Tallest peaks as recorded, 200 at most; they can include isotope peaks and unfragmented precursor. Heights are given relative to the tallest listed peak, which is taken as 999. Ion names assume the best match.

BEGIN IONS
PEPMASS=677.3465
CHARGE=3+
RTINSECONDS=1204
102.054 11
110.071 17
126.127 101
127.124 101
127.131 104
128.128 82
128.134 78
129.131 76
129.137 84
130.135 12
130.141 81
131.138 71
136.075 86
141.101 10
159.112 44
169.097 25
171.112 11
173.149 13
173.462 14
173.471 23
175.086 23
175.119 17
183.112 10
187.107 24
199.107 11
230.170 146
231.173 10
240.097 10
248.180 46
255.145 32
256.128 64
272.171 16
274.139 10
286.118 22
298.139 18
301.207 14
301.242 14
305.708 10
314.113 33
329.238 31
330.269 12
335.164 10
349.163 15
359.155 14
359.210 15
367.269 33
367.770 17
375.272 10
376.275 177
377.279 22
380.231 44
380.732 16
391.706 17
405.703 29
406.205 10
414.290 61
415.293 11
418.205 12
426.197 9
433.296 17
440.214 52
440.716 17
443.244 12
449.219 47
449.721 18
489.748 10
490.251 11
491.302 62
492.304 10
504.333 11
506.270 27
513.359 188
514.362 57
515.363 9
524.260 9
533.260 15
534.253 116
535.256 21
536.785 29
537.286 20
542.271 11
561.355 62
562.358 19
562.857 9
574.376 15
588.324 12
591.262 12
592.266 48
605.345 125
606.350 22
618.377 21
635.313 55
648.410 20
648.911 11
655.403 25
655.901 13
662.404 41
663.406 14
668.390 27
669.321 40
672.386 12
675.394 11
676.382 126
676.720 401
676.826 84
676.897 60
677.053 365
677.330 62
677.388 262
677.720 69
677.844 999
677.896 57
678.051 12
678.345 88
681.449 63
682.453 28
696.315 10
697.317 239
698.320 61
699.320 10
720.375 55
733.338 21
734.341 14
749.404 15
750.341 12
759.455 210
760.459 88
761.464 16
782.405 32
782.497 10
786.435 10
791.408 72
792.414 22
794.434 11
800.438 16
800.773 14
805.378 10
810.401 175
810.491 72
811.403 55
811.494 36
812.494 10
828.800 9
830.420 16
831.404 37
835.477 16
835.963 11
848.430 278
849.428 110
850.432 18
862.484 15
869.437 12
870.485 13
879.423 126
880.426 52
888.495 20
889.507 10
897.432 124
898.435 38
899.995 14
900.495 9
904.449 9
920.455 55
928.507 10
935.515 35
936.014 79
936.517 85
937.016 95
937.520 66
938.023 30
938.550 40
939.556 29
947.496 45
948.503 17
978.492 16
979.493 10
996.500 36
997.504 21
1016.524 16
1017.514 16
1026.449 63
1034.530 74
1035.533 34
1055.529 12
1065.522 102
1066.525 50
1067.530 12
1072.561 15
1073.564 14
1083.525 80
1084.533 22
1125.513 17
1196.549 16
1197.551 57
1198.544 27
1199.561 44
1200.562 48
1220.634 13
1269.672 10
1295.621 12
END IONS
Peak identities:
376.275 y1+
491.302 y2+
605.345 y3+
791.408 y5+
848.430 y6+
947.496 y7+
1034.530 y8+
1220.634 y10+
534.253 b3+
697.317 b4+
810.401 b5+
897.432 b6+
996.500 b7+
1083.525 b8+
588.324 y3-NH3+
830.420 y6-H2O+
831.404 y6-NH3+
1016.524 y8-H2O+
879.423 b6-H2O+
978.492 b7-H2O+
1065.522 b8-H2O+
669.321 a4+
782.405 a5+
869.437 a6+
159.112 internal SV-CO
169.097 internal SV-H2O
187.107 internal SV
256.128 internal SVS-H2O
274.139 internal SVS
359.155 internal SVGD
136.075 imm. Y
230.170 intact tag
126.127 reporter
127.124 reporter
127.131 reporter
128.128 reporter
128.134 reporter
129.131 reporter
129.137 reporter
130.135 reporter
130.141 reporter
131.138 reporter
231.173 intact tag M+1
377.279 y1+ M+1
492.304 y2+ M+1
535.256 b3+ M+1
606.350 y3+ M+1
698.320 b4+ M+1
699.320 b4+ M+2
792.414 y5+ M+1
811.403 b5+ M+1
849.428 y6+ M+1
850.432 y6+ M+2
880.426 b6-H2O+ M+1
898.435 b6+ M+1
948.503 y7+ M+1
979.493 b7-H2O+ M+1
997.504 b7+ M+1
1035.533 y8+ M+1
1066.525 b8-H2O+ M+1
1067.530 b8-H2O+ M+2
1084.533 b8+ M+1
Peptide call: [+229.1629]-SGC[+57.0215]YISVSVGDANDK[+229.1629]
Match confidence: very high
PTMs: a TMT 6/10/11-plex tag on the N-terminus, carbamidomethylation on C3 and a TMT 6/10/11-plex tag on K15 | Calculated mass: 2029.0192 Da | Explained intensity: 39% | Order not shown by the fragments: S1-C3, D11-A12

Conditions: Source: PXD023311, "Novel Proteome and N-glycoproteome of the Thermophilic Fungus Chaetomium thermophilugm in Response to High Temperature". The sample derives from Thermochaetoides thermophila. Sample conditions: strain: CGMCC 3.17990; material: mycelium; medium: CCM medium; time: 3 days growth; temperature: 30, 50 and 55 °C mixed in one TMT set; fraction: 16. Enzyme: trypsin. Run on Q Exactive Plus, fragmented with HCD.